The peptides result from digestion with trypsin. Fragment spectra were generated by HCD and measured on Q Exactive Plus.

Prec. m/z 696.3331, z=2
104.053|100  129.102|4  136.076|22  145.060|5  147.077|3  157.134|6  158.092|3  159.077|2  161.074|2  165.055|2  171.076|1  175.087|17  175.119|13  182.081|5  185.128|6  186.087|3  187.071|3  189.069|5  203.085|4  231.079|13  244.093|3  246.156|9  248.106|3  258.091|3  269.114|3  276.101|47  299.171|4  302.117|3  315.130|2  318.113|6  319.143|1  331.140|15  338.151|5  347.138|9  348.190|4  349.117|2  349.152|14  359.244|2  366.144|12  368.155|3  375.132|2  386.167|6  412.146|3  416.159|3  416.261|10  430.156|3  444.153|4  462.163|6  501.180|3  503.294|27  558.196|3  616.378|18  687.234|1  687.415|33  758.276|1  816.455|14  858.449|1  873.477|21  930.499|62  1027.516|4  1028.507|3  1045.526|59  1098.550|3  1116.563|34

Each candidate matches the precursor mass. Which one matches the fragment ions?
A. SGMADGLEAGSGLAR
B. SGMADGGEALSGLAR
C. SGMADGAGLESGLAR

The answer is SGMADGGEALSGLAR, option B.

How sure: almost certain
Assigned peaks:
immonium M 104.053
y10 930.499
y11 1045.526
b3 276.101
y12 1116.563
y7 687.415
y5 503.294
y9 873.477
y6 616.378
y8 816.455
y1 175.119
y4 416.261
y2 246.156
b4 347.138
internal-MAD 318.113
internal-AL-CO 157.134
b5 462.163
internal-AL 185.128
internal-GM 189.069
b2 145.060
b5-H2O 444.153
internal-MA 203.085
y11-H2O 1027.516
internal-AD 187.071
a3 248.106
y12-H2O 1098.550
b6-H2O 501.180
y11-NH3 1028.507
b3-H2O 258.091
b7-H2O 558.196
internal-ADG 244.093
y1-NH3 158.092
internal-GGEA 315.130
internal-GM-CO 161.074
internal-AD-CO 159.077
internal-GMAD 375.132
y3 359.244
a4 319.143
b9-H2O 758.276
b8-H2O 687.234